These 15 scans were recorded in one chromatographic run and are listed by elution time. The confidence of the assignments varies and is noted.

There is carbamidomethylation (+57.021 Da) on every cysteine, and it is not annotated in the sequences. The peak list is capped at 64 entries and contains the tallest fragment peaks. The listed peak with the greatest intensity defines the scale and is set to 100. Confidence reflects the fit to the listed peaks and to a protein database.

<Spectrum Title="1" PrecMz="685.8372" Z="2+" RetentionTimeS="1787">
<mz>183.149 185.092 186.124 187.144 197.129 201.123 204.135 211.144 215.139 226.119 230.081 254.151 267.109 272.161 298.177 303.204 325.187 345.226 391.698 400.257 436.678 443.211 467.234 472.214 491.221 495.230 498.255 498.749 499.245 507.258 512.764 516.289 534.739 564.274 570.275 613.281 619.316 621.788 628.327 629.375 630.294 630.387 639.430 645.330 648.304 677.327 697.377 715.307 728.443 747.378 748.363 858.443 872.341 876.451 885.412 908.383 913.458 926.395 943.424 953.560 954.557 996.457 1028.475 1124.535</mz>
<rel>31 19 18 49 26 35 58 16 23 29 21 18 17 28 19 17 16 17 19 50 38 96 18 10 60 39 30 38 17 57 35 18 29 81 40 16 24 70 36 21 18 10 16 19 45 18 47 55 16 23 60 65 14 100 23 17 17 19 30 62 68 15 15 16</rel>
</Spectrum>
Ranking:
#1 DLEHPIEVPVGK + a calcium ion in place of two protons (+37.947 Da) (site open) 90%
Matched peaks: 876.451 is y8, 858.443 is y8-H2O, 204.135 is y2, 507.258 is y9^2, 400.257 is y4, 648.304 is y6-H2O, 436.678 is b7^2, 498.749 is y9-NH3^2, 628.327 is y11^2, 201.123 is a2, 498.255 is y9-H2O^2, 534.739 is b9^2, 619.316 is y11-H2O^2, 254.151 is int. PVG, 677.327 is precursor-NH3^2, 186.124 is y2-H2O, 303.204 is y3, 1124.535 is y10-H2O, 872.341 is b7

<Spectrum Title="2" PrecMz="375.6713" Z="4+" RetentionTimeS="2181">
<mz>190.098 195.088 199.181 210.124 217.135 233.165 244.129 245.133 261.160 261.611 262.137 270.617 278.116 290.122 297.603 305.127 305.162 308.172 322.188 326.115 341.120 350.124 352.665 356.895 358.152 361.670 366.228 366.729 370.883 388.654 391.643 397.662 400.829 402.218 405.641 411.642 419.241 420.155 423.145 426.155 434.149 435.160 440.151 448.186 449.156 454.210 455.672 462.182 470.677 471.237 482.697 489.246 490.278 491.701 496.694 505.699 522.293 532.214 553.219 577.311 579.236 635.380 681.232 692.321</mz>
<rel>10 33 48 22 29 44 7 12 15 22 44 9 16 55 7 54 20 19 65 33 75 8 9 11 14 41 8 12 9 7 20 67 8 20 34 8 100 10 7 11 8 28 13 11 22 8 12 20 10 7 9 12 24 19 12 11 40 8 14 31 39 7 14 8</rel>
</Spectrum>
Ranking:
#1 LSVHFGDESAPFR and a calcium ion in place of two protons (+37.947 Da), position not fixed by the fragments 90%
Matched peaks: 419.241 is y3, 397.662 is b7^2, 322.188 is y2, 577.311 is y5, 490.278 is y4, 210.124 is y3^2, 402.218 is y3-NH3, 462.182 is b8^2, 305.162 is y2-NH3, 496.694 is b9-H2O^2, 505.699 is b9^2, 532.214 is y9^2, 400.829 is y10^3, 388.654 is b7-H2O^2, 471.237 is int. SVHF

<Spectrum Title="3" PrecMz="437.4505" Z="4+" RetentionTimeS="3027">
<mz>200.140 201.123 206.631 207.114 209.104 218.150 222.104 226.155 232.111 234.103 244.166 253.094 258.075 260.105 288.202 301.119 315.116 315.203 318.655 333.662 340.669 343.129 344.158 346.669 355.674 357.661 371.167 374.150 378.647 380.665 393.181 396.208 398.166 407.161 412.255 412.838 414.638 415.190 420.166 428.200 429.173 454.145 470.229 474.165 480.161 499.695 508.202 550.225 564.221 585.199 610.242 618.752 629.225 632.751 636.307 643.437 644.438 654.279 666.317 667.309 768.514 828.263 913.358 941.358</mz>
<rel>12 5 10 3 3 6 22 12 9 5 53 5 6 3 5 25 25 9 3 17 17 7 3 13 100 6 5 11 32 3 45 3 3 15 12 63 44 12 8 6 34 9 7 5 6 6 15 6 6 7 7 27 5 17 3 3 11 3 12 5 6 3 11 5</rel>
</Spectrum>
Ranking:
#1 CVNMVADLWHAPAPK with a calcium ion in place of two protons (+37.947 Da); the site is not settled 90%
Matched peaks: 244.166 is y2, 632.751 is b10^2, 226.155 is y2-H2O, 412.255 is y4, 913.358 is a8, 374.150 is b3, 206.631 is y4^2, 232.111 is a2, 315.203 is y3, 941.358 is b8, 260.105 is b2, 828.263 is b7

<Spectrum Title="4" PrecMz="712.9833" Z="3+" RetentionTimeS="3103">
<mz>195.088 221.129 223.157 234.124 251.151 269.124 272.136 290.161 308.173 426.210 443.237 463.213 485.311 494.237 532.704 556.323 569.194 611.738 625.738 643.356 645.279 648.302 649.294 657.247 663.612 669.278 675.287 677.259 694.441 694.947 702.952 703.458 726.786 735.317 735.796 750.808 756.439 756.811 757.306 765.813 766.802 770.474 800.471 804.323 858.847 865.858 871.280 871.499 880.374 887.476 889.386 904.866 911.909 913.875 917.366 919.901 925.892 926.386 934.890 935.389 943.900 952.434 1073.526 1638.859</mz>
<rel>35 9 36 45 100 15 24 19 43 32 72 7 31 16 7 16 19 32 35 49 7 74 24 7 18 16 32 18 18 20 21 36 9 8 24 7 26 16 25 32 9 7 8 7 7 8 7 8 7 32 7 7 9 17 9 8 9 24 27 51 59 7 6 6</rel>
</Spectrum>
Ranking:
#1 IHGLADCMQGEMISLPGNR, carrying a calcium ion in place of two protons (+37.947 Da) at an undetermined site 90%
Matched peaks: 251.151 is b2, 443.237 is y4, 943.900 is y17^2, 935.389 is y17-NH3^2, 643.356 is y6, 308.173 is b3, 223.157 is a2, 195.088 is int. HG, 625.738 is b11^2, 887.476 is y8, 675.287 is y18^3, 426.210 is y4-NH3, 934.890 is y17-H2O^2, 756.439 is y7, 272.136 is y2-NH3, 290.161 is b3-H2O, 556.323 is y5, 269.124 is int. PGN, 532.704 is b9^2, 858.847 is y15^2

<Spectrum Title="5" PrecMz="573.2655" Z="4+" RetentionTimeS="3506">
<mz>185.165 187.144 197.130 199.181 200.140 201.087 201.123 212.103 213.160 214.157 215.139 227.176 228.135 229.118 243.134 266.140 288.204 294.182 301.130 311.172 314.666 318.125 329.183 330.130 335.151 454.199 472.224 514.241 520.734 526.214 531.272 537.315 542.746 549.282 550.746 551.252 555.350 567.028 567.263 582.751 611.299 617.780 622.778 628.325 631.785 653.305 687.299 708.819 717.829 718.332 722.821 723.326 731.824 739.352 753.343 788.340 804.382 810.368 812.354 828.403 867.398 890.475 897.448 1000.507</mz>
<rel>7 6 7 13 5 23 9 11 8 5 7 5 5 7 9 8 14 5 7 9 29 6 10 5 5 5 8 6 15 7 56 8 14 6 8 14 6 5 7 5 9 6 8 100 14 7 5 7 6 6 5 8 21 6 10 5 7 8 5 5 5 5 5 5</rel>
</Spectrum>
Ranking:
#1 AEEAGVDLVEISPNAEPPVCR, carrying a calcium ion in place of two protons (+37.947 Da) at an undetermined site 40%
Matched peaks: 628.325 is y5, 531.272 is y4, 314.666 is y5^2, 201.087 is b2, 212.103 is int. PN, 753.343 is y13^2, 611.299 is y5-NH3, 201.123 is int. IS, 266.140 is y4^2, 213.160 is int. LV, 229.118 is int. DL, 197.130 is int. PV, 185.165 is int. LV-CO, 514.241 is y4-NH3, 318.125 is y2-NH3, 739.352 is y6-H2O, 335.151 is y2, 228.135 is int. AGV, 294.182 is int. PPV, 330.130 is b3, 828.403 is y7, 867.398 is y15^2

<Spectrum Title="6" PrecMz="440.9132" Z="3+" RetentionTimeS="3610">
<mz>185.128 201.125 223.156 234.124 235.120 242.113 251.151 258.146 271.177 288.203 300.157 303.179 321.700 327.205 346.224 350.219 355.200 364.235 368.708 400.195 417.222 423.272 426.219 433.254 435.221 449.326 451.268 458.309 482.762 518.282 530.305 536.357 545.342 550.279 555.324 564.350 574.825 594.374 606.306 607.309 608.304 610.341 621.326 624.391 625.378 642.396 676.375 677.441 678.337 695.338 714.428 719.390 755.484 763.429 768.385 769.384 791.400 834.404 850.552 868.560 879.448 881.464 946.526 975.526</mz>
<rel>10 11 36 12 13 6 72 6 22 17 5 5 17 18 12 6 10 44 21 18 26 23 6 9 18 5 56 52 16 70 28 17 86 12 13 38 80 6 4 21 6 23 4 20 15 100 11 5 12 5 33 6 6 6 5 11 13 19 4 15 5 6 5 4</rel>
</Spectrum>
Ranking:
#1 TALAIDAIINQR, carrying a sodium ion in place of a proton (+21.982 Da) at an undetermined site 90%
Matched peaks: 574.825 is y10^2, 518.282 is y9^2, 714.428 is y6, 530.305 is y4, 417.222 is y3, 610.341 is y11^2, 607.309 is b6, 834.404 is y7-NH3, 400.195 is y3-NH3, 435.221 is int. LAID[+21.9819], 482.762 is y8^2, 678.337 is b7, 426.219 is y7^2, 946.526 is y8-H2O, 303.179 is y2

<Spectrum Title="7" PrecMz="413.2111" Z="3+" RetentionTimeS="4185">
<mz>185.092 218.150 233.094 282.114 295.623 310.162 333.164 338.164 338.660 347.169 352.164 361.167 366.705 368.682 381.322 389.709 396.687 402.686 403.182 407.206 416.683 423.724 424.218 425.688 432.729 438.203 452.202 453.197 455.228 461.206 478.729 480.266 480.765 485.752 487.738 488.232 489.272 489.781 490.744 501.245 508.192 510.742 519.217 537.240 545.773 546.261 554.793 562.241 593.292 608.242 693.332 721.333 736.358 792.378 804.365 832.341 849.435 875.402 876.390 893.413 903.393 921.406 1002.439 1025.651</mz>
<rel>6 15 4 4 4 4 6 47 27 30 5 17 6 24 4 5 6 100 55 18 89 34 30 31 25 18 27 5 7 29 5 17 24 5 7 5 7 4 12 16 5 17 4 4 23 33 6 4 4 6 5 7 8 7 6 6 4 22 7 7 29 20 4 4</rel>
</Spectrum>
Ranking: no peptide assigned

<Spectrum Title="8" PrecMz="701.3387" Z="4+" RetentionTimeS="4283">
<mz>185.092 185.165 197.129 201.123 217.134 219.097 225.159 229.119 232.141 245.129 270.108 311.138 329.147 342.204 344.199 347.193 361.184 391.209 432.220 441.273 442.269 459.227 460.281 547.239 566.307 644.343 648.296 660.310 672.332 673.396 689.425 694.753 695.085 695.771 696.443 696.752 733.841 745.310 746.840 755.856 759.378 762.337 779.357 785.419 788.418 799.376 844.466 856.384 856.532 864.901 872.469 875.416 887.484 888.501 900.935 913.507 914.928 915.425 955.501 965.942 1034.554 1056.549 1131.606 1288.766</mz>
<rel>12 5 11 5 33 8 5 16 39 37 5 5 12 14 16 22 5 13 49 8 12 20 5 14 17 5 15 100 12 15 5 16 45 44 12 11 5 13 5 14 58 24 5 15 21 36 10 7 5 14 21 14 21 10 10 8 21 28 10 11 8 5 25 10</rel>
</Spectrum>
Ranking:
#1 AYRPGDVLTTMSGQTVEVLNTDAEGR and a sodium ion in place of a proton (+21.982 Da), position not fixed by the fragments 90%
Matched peaks: 660.310 is b6, 759.378 is b7, 432.220 is y4, 232.141 is y2, 799.376 is y15^2, 915.425 is y17^2, 762.337 is y7, 914.928 is b17^2, 872.469 is b8, 648.296 is y6, 547.239 is y5, 755.856 is y14^2, 875.416 is y8, 864.901 is y16^2, 391.209 is b3, 745.310 is y7-NH3, 965.942 is y18^2, 955.501 is b9-H2O, 844.466 is a8, 856.384 is y16-NH3^2, 201.123 is int. TV, 1056.549 is b10-H2O, 270.108 is int. PGD, 361.184 is y3

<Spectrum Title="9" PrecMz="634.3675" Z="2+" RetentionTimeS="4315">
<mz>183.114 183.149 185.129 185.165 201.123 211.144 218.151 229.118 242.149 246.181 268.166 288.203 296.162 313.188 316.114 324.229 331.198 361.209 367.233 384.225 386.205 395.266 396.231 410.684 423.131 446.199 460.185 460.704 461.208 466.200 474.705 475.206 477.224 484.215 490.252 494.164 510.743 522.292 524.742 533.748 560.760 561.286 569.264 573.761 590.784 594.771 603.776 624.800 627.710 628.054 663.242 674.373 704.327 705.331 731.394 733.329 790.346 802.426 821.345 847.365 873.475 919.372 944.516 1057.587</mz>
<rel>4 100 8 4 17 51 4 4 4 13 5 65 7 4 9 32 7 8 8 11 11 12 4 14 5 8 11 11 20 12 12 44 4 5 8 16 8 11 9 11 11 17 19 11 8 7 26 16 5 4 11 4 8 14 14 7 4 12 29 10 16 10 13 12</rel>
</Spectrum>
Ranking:
#1 [+26.0157]-AILAAAGIAEDVK 85%
Mods: an acetaldehyde adduct on the N-terminus; Explained intensity: 36%; Backbone bonds with an ion: 10 of 12
Matched peaks: 183.149 is a2, 211.144 is b2, 324.229 is b3, 561.286 is y5, 873.475 is y9, 731.394 is y7, 246.181 is y2, 1057.587 is y11, 395.266 is b4, 802.426 is y8, 316.114 is int. AED, 490.252 is y4, 361.209 is y3, 674.373 is y6, 313.188 is int. AAGI, 242.149 is int. AGI

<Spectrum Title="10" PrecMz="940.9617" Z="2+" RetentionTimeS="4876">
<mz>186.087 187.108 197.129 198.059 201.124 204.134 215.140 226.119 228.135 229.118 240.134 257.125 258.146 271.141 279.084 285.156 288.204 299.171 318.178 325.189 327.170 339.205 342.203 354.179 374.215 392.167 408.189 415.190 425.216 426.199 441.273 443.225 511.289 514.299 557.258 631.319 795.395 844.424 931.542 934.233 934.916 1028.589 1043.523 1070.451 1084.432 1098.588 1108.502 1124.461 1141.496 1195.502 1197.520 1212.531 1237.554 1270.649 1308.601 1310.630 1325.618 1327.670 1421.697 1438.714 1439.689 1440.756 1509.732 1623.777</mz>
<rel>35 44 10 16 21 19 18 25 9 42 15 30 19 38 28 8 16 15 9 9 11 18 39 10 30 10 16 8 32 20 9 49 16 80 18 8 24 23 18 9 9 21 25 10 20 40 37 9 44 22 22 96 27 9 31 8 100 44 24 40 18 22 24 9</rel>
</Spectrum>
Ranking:
#1 SVANAIIAACDEVLNNGK + a sodium ion in place of a proton (+21.982 Da) (site open) 90%
Matched peaks: 1325.618 is y12, 1212.531 is y11, 443.225 is b5, 1141.496 is y10, 187.108 is b2, 1438.714 is y13, 186.087 is int. AN, 425.216 is b5-H2O, 1308.601 is y12-NH3, 257.125 is int. ANA, 1237.554 is b12, 1509.732 is y14, 795.395 is y7, 1195.502 is y11-NH3, 426.199 is b5-NH3, 204.134 is y2, 258.146 is b3, 240.134 is b3-H2O, 299.171 is int. NAI, 1070.451 is y9, 354.179 is b4-H2O, 1623.777 is y15, 318.178 is y3, 228.135 is int. LN, 1124.461 is y10-NH3, 285.156 is int. VAN, 415.190 is y4-NH3

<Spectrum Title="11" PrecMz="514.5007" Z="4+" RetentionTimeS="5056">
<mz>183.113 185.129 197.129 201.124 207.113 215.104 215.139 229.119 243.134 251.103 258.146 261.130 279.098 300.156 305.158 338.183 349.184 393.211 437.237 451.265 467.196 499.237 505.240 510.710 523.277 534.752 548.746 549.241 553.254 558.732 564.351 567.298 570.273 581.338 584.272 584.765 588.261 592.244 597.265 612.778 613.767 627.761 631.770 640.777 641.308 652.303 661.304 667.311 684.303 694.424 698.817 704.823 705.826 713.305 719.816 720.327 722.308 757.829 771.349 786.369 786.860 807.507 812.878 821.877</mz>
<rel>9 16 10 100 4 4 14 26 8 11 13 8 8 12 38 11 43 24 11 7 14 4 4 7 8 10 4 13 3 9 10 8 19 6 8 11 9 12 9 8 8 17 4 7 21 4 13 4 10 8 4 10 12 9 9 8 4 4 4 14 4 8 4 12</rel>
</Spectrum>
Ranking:
#1 DLALAYSPGVAAPCLEIEK + a calcium ion in place of two protons (+37.947 Da) (site open) 40%
Matched peaks: 201.124 is a2, 229.119 is b2, 786.369 is y14^2, 661.304 is y12^2, 258.146 is y2-H2O, 821.877 is y15^2, 300.156 is b3, 704.823 is y13^2, 612.778 is y11^2, 584.272 is y10^2, 652.303 is y12-H2O^2, 812.878 is y15-H2O^2

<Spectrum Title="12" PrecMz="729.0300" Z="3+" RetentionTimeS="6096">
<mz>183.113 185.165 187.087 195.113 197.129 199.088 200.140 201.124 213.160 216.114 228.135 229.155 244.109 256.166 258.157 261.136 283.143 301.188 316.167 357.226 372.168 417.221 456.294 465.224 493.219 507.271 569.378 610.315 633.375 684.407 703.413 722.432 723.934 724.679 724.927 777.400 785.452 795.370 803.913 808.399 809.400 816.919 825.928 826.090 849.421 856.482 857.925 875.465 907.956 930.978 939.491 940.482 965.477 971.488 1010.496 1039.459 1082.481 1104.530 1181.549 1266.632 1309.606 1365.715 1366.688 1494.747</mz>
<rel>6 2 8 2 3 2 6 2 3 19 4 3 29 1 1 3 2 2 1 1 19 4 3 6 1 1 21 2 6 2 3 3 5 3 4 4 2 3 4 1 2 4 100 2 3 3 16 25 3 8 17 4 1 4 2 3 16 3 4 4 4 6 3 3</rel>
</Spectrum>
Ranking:
#1 GWQVPAFTLGGEATDIVVM[+15.9949]R with a sodium ion in place of a proton (+21.982 Da); the site is not settled 30%
Matched peaks: 825.928 is y16-CH4SO^2, 244.109 is b2, 569.378 is y5-CH4SO, 216.114 is a2, 372.168 is b3, 939.491 is y18-CH4SO^2, 857.925 is y16^2, 633.375 is y5, 971.488 is y18^2, 777.400 is y15-CH4SO^2, 228.135 is int. LGG, 849.421 is y16-NH3^2, 456.294 is y4-CH4SO, 809.400 is y15^2, 684.407 is y6-CH4SO, 785.452 is y7-CH4SO, 357.226 is y3-CH4SO, 316.167 is int. PAF, 258.157 is y2-CH4SO

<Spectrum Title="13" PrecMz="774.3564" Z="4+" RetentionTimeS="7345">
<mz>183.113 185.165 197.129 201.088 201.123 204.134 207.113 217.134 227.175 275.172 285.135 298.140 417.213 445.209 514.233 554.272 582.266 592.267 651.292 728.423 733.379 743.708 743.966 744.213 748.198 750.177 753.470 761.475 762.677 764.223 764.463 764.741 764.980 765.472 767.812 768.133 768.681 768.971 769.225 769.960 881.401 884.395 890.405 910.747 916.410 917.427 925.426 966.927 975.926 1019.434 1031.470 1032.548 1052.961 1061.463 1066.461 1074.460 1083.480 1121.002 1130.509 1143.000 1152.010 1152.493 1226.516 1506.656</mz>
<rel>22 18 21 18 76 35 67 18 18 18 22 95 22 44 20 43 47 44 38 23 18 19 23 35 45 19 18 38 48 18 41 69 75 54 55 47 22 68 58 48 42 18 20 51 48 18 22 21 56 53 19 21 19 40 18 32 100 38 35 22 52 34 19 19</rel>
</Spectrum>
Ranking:
#1 ISFPAEFHSQTAVEAAMTLYEQMQAAGK, carrying a calcium ion in place of two protons (+37.947 Da) at an undetermined site 40%
Matched peaks: 1083.480 is y20^2, 298.140 is int. PAE, 201.123 is b2, 975.926 is y18^2, 1152.010 is y21^2, 916.410 is y25^3, 582.266 is int. PAEFH, 445.209 is int. FPAE, 204.134 is y2, 1143.000 is y21-H2O^2, 183.113 is b2-H2O, 966.927 is y18-H2O^2, 275.172 is y3

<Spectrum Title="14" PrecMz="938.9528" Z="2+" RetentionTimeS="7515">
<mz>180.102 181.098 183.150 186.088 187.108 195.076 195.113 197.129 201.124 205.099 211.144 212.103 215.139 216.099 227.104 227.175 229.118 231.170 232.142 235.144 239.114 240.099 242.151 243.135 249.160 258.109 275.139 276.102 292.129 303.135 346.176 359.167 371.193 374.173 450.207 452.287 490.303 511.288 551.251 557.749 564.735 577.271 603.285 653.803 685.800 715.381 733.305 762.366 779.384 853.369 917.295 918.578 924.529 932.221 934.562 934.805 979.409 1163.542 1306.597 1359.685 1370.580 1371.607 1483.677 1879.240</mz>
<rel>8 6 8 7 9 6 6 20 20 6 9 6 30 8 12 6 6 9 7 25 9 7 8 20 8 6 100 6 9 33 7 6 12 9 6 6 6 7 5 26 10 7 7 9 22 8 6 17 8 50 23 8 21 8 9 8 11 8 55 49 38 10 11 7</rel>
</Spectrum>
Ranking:
#1 LEQM[+15.9949]PVNEYLDLYVI with a sodium ion in place of a proton (+21.982 Da) (unlocalised) 90%
Matched peaks: 1306.597 is b11-CH4SO, 1359.685 is y11, 1370.580 is b11, 215.139 is a2, 243.135 is b2, 371.193 is b3, 1483.677 is b12, 979.409 is b8, 231.170 is y2

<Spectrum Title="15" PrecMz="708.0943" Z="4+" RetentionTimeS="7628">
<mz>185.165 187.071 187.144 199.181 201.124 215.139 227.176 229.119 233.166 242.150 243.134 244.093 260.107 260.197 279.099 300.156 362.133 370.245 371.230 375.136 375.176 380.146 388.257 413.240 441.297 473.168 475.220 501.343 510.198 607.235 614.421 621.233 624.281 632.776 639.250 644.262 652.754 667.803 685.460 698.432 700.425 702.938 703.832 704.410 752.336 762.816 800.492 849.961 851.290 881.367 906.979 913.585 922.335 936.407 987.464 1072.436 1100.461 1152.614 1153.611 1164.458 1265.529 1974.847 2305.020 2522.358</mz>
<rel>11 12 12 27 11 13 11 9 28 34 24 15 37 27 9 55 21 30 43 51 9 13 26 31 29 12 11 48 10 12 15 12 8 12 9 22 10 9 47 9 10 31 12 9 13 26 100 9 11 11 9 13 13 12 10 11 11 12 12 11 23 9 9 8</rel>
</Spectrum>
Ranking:
#1 MQDYTLEADEGRDMM[+15.9949]LLDALIQLK picked at isotope +1 55%
#2 MQDYTLEADEGRDM[+15.9949]MLLDALIQLK picked at isotope +1 45%
These differ only in where the modification sits.
Matched peaks for the first candidate: 800.492 is y7, 300.156 is int. LDA, 375.136 is b3, 501.343 is y4, 685.460 is y6, 371.230 is y3-NH3, 260.107 is b2, 413.240 is int. LLDA, 370.245 is y3-H2O, 260.197 is y2, 388.257 is y3, 762.816 is b13^2, 614.421 is y5, 752.336 is b6, 913.585 is y8, 380.146 is int. DYT, 621.233 is b5-H2O, 881.367 is b7, 1072.436 is b18^2, 639.250 is b5

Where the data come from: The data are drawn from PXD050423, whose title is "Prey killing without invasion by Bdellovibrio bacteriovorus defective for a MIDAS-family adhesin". Peptides were produced with trypsin as the protease. Instrument = Q Exactive; fragmentation = HCD.